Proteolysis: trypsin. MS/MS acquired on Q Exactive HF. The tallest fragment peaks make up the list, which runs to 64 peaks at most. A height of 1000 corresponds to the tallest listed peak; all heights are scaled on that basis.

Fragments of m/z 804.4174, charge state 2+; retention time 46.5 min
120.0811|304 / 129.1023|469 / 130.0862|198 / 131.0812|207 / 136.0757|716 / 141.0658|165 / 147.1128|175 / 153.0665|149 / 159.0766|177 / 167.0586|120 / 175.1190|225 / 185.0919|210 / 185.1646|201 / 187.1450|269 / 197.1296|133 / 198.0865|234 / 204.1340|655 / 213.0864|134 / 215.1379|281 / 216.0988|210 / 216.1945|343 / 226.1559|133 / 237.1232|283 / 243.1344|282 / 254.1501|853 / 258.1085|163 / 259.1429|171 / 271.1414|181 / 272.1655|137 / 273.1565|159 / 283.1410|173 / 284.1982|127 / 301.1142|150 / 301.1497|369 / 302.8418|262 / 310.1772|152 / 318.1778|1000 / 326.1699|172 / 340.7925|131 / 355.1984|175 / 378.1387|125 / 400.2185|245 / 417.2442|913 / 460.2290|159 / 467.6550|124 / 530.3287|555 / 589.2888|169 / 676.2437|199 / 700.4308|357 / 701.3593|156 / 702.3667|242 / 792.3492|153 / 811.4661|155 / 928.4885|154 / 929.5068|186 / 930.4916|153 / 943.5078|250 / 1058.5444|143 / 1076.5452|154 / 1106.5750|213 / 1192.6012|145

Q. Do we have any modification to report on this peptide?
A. No.

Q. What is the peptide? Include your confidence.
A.
* GTIETYDQGLIVNGK [99%]

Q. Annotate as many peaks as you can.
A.
147.1128: y1
204.1340: y2
318.1778: y3
417.2442: y4
530.3287: y5
700.4308: y7
943.5078: y9
1106.5750: y10
159.0766: b2
272.1655: b3
129.1023: y1-H2O
130.0862: y1-NH3
301.1497: y3-NH3
400.2185: y4-NH3
811.4661: y8-NH3
141.0658: b2-H2O
254.1501: b3-H2O
131.0812: a2
187.1450: internal TI-CO
197.1296: internal TI-H2O
215.1379: internal TI
243.1344: internal IE
271.1414: internal VNG
284.1982: internal GLI
301.1142: internal DQG
136.0757: imm Y